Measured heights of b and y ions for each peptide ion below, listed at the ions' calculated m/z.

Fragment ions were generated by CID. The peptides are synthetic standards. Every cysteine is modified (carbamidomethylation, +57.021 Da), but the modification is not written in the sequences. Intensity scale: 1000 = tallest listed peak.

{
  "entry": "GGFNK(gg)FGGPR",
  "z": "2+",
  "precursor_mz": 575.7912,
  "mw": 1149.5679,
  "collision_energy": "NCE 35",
  "moz": [518.770, 533.283, 547.281, 386.215, 445.236, 618.299, 765.368, 775.421, 329.193, 889.464, 411.698, 262.119, 272.172, 822.389, 879.411, 376.162, 388.214, 488.735, 976.464, 175.119],
  "intensity": [1000, 530, 490, 340, 220, 200, 170, 160, 130, 110, 70, 60, 60, 60, 60, 40, 40, 40, 40, 30],
  "annotation": ["y8^2", "y5", "y9^2", "y4", "y7^2", "b5", "b6", "y6", "y3", "y7", "b7^2", "b3", "y2", "b7", "b8", "b4", "y6^2", "b9^2", "b9", "y1"]
}

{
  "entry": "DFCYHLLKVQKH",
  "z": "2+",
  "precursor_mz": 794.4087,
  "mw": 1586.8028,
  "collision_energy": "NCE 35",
  "moz": [716.874, 1432.741, 736.895, 949.424, 836.340, 1304.646, 752.478, 639.394, 723.255, 1176.587, 865.562, 1002.621, 1077.519, 663.361, 652.826, 511.299, 423.133, 1165.684, 586.197, 412.230, 501.814, 583.346, 284.172, 588.797, 475.215, 1325.715],
  "intensity": [1000, 720, 580, 440, 390, 330, 280, 260, 250, 230, 210, 210, 210, 170, 150, 110, 100, 90, 80, 60, 50, 40, 30, 30, 20, 10],
  "annotation": ["b11^2", "b11", "y11^2", "b7", "b6", "b10", "y6", "y5", "b5", "b9", "y7", "y8", "b8", "y10^2", "b10^2", "y4", "b3", "y9", "b4", "y3", "y8^2", "y9^2", "y2", "b9^2", "b7^2", "y10"]
}

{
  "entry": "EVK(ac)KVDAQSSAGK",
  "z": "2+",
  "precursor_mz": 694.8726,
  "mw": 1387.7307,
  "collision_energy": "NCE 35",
  "moz": [580.817, 763.358, 862.427, 990.521, 648.331, 630.351, 741.414, 626.387, 449.235, 399.224, 621.820, 1160.627, 577.294, 1242.632, 382.183, 1185.611, 362.203, 940.510, 527.319, 204.134, 275.171, 514.275, 495.764, 812.451, 1114.574, 371.211, 557.791, 593.309, 1027.542, 470.759],
  "intensity": [1000, 960, 960, 890, 630, 290, 290, 190, 180, 170, 170, 130, 110, 100, 90, 80, 70, 70, 60, 50, 40, 40, 30, 30, 30, 20, 20, 20, 20, 10],
  "annotation": ["y11^2", "y8", "y9", "y10", "y7", "y12^2", "b6", "b5", "y5", "b3", "b12^2", "y11", "y6", "b12", "y8^2", "b11", "y4", "b8", "b4", "y2", "y3", "b9^2", "y10^2", "b7", "b10", "b6^2", "b10^2", "b11^2", "b9", "b8^2"]
}

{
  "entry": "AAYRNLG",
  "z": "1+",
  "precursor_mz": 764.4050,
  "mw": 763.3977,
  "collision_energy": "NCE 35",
  "moz": [462.246, 576.289, 689.373, 303.166, 459.267, 622.331, 306.145],
  "intensity": [1000, 760, 530, 340, 160, 160, 70],
  "annotation": ["b4", "b5", "b6", "y3", "y4", "y5", "b3"]
}

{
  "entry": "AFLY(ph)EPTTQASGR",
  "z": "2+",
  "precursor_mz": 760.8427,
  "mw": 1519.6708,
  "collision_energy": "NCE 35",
  "moz": [817.416, 651.790, 704.269, 946.459, 1189.489, 575.227, 390.210, 619.316, 1131.476, 518.268, 725.324, 902.370, 319.172, 332.197, 720.363, 1202.513, 1302.573, 1003.417, 595.248, 1289.545, 219.113, 801.322, 1346.566, 232.140, 409.212],
  "intensity": [1000, 630, 480, 450, 350, 250, 150, 140, 120, 110, 80, 80, 60, 60, 60, 60, 60, 50, 30, 30, 20, 20, 20, 10, 10],
  "annotation": ["y8", "y11^2", "b5", "y9", "y10", "b4", "y4", "y6", "b9", "y5", "y12^2", "b7", "y3", "b3", "y7", "b10", "y11", "b8", "y10^2", "b11", "b2", "b6", "b12", "y2", "y8^2"]
}

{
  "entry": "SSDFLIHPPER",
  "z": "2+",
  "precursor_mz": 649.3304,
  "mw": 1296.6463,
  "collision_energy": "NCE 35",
  "moz": [498.267, 800.394, 635.326, 748.410, 504.785, 550.251, 663.335, 861.494, 562.275, 401.214, 437.167, 1123.542, 290.098, 431.251, 605.814, 897.446, 318.167, 374.709, 1008.562],
  "intensity": [1000, 620, 550, 220, 170, 130, 80, 80, 70, 40, 30, 30, 20, 20, 20, 20, 10, 10, 10],
  "annotation": ["y4", "b7", "y5", "y6", "y8^2", "b5", "b6", "y7", "b10^2", "y3", "b4", "b10", "b3", "y7^2", "y10^2", "b8", "y5^2", "y6^2", "y8"]
}